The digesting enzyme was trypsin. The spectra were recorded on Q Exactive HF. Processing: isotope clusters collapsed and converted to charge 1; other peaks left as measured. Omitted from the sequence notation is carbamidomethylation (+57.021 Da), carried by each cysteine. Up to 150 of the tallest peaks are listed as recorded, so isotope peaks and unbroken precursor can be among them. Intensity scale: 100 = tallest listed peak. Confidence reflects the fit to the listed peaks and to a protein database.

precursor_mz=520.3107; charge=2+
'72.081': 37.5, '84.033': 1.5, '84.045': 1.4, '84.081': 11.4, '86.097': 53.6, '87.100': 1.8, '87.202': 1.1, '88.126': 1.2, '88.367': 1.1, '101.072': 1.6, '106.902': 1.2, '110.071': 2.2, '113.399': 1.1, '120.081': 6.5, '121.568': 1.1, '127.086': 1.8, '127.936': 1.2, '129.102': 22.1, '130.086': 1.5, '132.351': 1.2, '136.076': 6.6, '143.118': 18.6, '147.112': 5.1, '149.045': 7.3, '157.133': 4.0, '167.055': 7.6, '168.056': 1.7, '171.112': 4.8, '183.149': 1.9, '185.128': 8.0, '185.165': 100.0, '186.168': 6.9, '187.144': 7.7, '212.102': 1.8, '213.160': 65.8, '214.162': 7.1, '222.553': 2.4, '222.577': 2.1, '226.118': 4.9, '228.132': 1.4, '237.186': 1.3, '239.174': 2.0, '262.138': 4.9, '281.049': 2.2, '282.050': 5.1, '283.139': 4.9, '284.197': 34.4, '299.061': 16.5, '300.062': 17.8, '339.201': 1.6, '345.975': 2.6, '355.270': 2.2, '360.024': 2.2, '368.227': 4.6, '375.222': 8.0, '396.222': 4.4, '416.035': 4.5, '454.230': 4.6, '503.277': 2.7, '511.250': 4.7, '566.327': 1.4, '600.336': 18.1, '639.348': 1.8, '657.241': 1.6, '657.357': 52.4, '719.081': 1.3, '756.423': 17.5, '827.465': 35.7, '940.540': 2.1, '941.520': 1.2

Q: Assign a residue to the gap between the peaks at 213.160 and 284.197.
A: The peaks are 71.037 apart, matching alanine (A) with residue mass 71.037.

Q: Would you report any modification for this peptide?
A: None.

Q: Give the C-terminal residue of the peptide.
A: Lysine (K).

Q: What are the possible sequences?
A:
1. VLAVGPGALDK (confidence 0.99)

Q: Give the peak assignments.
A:
* 72.08 = Imm-V
* 84.08 = Imm-K-NH3
* 86.10 = Imm-L/I
* 87.10 = Imm-L/I isotope
* 129.10 = y1-H2O
* 130.09 = y1-NH3
* 143.12 = int AV-CO
* 147.11 = y1
* 157.13 = int LA-CO
* 171.11 = int AV
* 185.13 = int LA
* 185.17 = a2
* 186.17 = a2 isotope
* 212.10 = int GPG
* 213.16 = b2
* 214.16 = b2 isotope
* 226.12 = int PGA
* 228.13 = int AVG
* 262.14 = y2
* 283.14 = int GPGA
* 284.20 = b3
* 339.20 = int PGAL
* 375.22 = y3
* 454.23 = int PGALD
* 503.28 = y5
* 600.34 = y6
* 639.35 = y7-H2O
* 657.36 = y7
* 756.42 = y8
* 827.47 = y9
* 940.54 = y10

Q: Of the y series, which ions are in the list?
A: y1, y2, y3, y5, y6, y7, y8, y9 and y10.

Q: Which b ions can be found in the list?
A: b2 and b3.

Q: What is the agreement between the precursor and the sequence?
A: Since the calculated m/z is 520.3109, the error works out to -0.5 ppm.